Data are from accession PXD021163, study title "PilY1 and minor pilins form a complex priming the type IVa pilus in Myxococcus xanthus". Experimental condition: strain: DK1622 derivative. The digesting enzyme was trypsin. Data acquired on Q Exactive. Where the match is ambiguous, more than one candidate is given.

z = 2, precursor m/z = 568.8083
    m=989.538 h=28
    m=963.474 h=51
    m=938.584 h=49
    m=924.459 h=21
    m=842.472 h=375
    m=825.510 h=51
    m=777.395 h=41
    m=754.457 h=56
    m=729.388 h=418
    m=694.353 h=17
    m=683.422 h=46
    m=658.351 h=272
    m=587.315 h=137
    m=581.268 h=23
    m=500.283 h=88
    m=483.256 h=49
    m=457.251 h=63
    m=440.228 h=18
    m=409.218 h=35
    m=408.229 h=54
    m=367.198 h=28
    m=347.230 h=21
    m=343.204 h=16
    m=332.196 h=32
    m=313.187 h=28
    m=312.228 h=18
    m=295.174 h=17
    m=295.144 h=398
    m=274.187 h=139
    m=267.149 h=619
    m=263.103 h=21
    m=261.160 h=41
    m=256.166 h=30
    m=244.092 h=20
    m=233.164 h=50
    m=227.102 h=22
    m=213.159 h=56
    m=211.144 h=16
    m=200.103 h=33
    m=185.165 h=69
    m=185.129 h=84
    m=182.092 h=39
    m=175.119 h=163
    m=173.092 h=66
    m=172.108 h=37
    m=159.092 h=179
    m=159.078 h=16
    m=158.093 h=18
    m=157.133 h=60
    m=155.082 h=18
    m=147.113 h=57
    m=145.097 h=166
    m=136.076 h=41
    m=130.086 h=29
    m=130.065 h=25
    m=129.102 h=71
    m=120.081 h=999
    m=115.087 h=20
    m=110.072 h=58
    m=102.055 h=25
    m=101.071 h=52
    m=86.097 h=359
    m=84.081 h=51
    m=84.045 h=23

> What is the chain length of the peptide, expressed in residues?
Residues: 10.

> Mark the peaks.
y1 +R 175.119
y2 +V 274.187
y4 +PE 500.283
y5 +S 587.315
y6 +A 658.351
y7 +A 729.388
y8 +L 842.472
y9 +F 989.538
b2 +FF 295.144
b3 +L 408.229
y1-NH3 158.093
y4-NH3 483.256
a2 267.149
LA-CO internal 157.133
AS internal 159.078
LA internal 185.129
PE internal 227.102
FL-CO internal 233.164
LAA internal 256.166
FL internal 261.160
FLA internal 332.196
imm(E-H2O) 84.045
imm(L/I) 86.097
imm(E) 102.055
imm(F) 120.081

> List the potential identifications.
FFLAASPEVR - 99%
Apparently also in the isolation window: QALAALLPNAR, charge 2, m/z 569.34; its peaks: b2 200.103, b3 313.187, y4 457.251, y6 683.422, y7 754.457